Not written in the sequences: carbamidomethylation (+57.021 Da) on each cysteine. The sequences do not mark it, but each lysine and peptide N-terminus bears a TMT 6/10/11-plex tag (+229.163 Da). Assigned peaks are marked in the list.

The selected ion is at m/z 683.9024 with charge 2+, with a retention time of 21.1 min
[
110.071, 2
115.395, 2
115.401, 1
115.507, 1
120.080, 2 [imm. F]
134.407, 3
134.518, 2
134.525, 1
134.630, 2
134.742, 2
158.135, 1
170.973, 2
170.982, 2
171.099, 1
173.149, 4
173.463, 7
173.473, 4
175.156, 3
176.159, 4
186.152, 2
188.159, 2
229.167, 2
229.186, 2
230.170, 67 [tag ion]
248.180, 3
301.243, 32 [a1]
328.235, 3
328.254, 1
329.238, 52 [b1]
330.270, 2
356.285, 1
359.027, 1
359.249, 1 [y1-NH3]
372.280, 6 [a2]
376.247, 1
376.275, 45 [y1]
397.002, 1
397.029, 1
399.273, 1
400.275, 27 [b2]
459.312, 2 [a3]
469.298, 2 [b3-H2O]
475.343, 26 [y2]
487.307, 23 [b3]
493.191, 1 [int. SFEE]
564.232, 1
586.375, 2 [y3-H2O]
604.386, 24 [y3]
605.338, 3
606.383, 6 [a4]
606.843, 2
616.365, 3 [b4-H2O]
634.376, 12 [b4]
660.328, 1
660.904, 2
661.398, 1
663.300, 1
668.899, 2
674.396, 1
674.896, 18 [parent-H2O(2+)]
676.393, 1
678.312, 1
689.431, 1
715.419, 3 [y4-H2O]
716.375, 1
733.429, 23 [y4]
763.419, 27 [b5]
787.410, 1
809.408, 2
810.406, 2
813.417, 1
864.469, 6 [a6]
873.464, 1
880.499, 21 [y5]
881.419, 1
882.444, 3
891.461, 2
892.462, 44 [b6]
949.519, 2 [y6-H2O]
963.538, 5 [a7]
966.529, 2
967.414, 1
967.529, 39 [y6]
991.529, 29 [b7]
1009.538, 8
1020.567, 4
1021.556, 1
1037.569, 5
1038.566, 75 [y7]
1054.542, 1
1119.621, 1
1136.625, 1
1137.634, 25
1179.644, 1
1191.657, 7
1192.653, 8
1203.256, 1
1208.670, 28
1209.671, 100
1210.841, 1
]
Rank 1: VASFEEVK
How sure: confident, 99%
Lower-ranked matches: none
Modified residues: only the fixed ones; Elemental formula: C57[13C]8H105N11[15N]2O18; Monoisotopic mass: 1365.7910 Da; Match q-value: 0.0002; Organism: Chaetomium thermophilum; Observed mass: 1365.790 Da

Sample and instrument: Organism of origin: Thermochaetoides thermophila. Sample details: strain: CGMCC 3.17990; material: mycelium; medium: CCM medium; time: 3 days growth; temperature: 30, 50 and 55 °C mixed in one TMT set; fraction: 15. The digesting enzyme was trypsin. Instrument = Q Exactive Plus; fragmentation = HCD.